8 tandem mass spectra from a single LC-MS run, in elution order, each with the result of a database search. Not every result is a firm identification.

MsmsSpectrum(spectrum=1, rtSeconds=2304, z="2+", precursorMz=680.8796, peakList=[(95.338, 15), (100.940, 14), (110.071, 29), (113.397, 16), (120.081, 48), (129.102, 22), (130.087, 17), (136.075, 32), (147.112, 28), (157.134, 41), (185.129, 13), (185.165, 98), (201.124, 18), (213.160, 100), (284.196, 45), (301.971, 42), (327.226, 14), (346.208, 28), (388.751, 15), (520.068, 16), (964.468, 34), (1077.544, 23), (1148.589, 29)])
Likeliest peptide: LVALDM[+31.9898]GALVAGAK
Reliability: possible, 40%
Fragment ions: 129.102 is y1-H2O, 130.087 is y1-NH3, 147.112 is y1, 157.134 is AL-CO internal, 185.129 is AL internal, 185.165 is a2, 201.124 is y2-NH3, 213.160 is b2, 284.196 is b3, 346.208 is y4, 964.468 is y10, 1077.544 is y11, 1148.589 is y12

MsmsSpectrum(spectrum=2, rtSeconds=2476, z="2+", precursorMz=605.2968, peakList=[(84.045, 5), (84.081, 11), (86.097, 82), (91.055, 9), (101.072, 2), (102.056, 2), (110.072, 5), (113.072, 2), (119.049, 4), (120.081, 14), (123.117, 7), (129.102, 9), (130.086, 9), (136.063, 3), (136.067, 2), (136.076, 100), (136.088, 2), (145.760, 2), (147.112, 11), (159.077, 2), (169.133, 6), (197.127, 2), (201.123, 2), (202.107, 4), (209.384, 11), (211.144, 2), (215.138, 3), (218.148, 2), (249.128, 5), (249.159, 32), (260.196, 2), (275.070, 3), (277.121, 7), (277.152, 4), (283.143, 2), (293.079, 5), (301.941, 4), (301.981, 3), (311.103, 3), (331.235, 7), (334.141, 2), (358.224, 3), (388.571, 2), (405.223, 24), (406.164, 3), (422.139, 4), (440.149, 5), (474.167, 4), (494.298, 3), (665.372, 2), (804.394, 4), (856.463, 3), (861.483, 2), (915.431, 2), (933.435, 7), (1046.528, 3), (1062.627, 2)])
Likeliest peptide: YLEM[+31.9898]FYALK
Reliability: likely, 75%
Fragment ions: 84.045 is immonium E-H2O, 84.081 is immonium K-NH3, 86.097 is immonium L/I, 102.056 is immonium E, 120.081 is immonium F, 129.102 is y1-H2O, 130.086 is y1-NH3, 136.076 is immonium Y, 147.112 is y1, 249.159 is a2, 260.196 is y2, 275.070 is EM[+31.9898]-H2O internal, 277.152 is b2, 293.079 is EM[+31.9898] internal, 311.103 is M[+31.9898]F internal, 331.235 is y3, 406.164 is LEM[+31.9898] internal, 422.139 is EM[+31.9898]F-H2O internal, 440.149 is EM[+31.9898]F internal, 474.167 is M[+31.9898]FY internal, 494.298 is y4, 804.394 is y6, 915.431 is y7-H2O, 933.435 is y7, 1046.528 is y8

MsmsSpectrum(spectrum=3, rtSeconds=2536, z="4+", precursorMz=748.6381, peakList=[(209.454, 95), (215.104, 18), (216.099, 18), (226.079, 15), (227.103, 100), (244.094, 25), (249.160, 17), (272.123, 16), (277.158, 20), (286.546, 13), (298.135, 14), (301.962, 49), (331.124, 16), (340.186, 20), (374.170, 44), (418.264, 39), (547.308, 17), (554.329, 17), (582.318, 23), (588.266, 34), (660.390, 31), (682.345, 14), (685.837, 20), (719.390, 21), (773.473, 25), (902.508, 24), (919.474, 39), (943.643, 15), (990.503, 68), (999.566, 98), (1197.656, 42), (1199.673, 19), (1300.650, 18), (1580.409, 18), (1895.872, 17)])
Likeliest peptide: SQRPIHAEAPEFVDQSPTPEILETGIK isolated at M+2
Reliability: probable, 90%
Elemental formula: C132H209N35O44
Explained intensity: 65%
Fragment ions: 215.104 is VD internal, 216.099 is b2, 227.103 is PE internal, 272.123 is AEA internal, 331.124 is DQS internal, 340.186 is PEI internal, 374.170 is PEF internal, 418.264 is y4, 547.308 is y5, 588.266 is PEFVD internal, 660.390 is y6, 682.345 is b12++, 719.390 is b6, 773.473 is y7, 902.508 is y8, 919.474 is b8, 990.503 is b9, 999.566 is y9, 1197.656 is y11, 1300.650 is y24-H2O++

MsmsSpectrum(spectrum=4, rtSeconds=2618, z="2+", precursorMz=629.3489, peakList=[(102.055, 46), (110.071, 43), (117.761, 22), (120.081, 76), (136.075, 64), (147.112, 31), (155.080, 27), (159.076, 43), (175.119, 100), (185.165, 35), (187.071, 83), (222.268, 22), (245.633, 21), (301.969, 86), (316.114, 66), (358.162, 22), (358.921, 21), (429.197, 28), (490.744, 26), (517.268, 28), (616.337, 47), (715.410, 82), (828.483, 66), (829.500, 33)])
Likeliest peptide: ADELLVVLNDR isolated at M+1
Reliability: confident, 99%
Elemental formula: C54H93N15O19
Explained intensity: 55%
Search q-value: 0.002
Fragment ions: 102.055 is immonium E, 159.076 is a2, 175.119 is y1, 187.071 is b2, 316.114 is b3, 358.162 is DEL internal, 429.197 is b4, 517.268 is y4, 616.337 is y5, 715.410 is y6, 828.483 is y7

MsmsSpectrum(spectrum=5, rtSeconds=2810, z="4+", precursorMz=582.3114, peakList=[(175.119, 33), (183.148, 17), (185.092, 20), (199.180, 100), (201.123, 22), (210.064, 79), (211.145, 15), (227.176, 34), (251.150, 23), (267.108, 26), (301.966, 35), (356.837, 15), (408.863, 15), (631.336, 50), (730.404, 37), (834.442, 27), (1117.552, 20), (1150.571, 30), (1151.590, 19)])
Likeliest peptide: LLDPPLHEFLPEGHVEDIVR isolated at M+1
Reliability: probable, 90%
Elemental formula: C107H165N27O31
Explained intensity: 59%
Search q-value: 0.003
Source protein: Pyruvate, phosphate dikinase (LOC123441591, F2DCE3)
Fragment ions: 175.119 is y1, 183.148 is PL-CO internal, 199.180 is a2, 211.145 is PL internal, 227.176 is b2, 251.150 is LH internal, 267.108 is HE internal, 631.336 is y5, 730.404 is y6, 1150.571 is y10

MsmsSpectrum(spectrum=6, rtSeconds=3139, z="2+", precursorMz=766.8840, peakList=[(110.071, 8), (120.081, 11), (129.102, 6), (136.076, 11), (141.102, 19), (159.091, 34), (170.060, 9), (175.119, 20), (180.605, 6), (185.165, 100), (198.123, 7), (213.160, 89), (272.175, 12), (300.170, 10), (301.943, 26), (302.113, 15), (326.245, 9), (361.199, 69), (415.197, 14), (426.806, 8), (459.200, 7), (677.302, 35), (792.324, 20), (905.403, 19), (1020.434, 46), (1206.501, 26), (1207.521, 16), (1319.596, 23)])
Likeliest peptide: VILWDIDSNDWR isolated at M+1
Reliability: confident, 99%
Elemental formula: C70H102N18O21
Explained intensity: 81%
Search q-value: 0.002
Fragment ions: 159.091 is immonium W, 175.119 is y1, 185.165 is a2, 213.160 is b2, 272.175 is LW-CO internal, 300.170 is LW internal, 302.113 is WD internal, 326.245 is b3, 361.199 is y2, 415.197 is LWD internal, 459.200 is y3-NH3, 677.302 is y5, 792.324 is y6, 905.403 is y7, 1020.434 is y8, 1206.501 is y9, 1319.596 is y10

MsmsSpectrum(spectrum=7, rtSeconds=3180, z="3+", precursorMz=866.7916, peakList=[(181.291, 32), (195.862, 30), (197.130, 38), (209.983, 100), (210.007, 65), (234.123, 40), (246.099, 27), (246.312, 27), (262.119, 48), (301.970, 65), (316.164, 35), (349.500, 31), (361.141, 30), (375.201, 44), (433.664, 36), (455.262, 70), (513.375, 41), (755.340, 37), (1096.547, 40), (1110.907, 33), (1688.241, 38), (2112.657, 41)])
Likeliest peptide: NFLPVPANAVIDLHPYYAFPPNK isolated at M+1
Reliability: possible, 60%
Fragment ions: 234.123 is a2, 262.119 is b2, 316.164 is AFP internal, 375.201 is b3, 455.262 is y4, 1096.547 is y9

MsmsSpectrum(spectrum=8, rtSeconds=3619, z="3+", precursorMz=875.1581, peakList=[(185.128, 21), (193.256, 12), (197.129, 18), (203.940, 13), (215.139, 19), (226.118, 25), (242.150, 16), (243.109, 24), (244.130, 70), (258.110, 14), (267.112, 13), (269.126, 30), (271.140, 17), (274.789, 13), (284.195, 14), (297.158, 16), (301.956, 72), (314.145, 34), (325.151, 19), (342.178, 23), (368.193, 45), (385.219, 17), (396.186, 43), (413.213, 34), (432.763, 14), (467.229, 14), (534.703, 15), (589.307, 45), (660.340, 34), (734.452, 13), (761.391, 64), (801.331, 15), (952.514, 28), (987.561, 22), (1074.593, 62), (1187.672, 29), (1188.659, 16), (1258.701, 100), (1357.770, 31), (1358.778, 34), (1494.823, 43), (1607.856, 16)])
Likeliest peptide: AAGNVAFSPLSLHVALSLITAGAGGATR isolated at M+1
Reliability: probable, 90%
Elemental formula: C116H192N34O35
Explained intensity: 61%
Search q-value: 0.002
Source protein: Serpin domain-containing protein (LOC123447788, A0A8I7B6U7)
Fragment ions: 185.128 is AL internal, 197.129 is IT-H2O internal, 215.139 is IT internal, 243.109 is AGN internal, 271.140 is GNV internal, 284.195 is VAL internal, 314.145 is b4, 342.178 is AGNV internal, 385.219 is a5, 396.186 is b5-NH3, 413.213 is b5, 467.229 is b6-NH3, 589.307 is y7, 660.340 is y8, 761.391 is y9, 987.561 is y11, 1074.593 is y12, 1187.672 is y13, 1258.701 is y14, 1357.770 is y15, 1358.778 is y15 13C, 1494.823 is y16

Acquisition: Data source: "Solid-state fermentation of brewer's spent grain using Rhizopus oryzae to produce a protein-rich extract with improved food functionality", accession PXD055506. Species in the dataset: Hordeum vulgare and Rhizopus arrhizus. Conditions of this sample: treatment: solid-state fermentation with Rhizopus oryzae. Digestion was done with trypsin. Instrument: Q Exactive HF; fragmentation: HCD.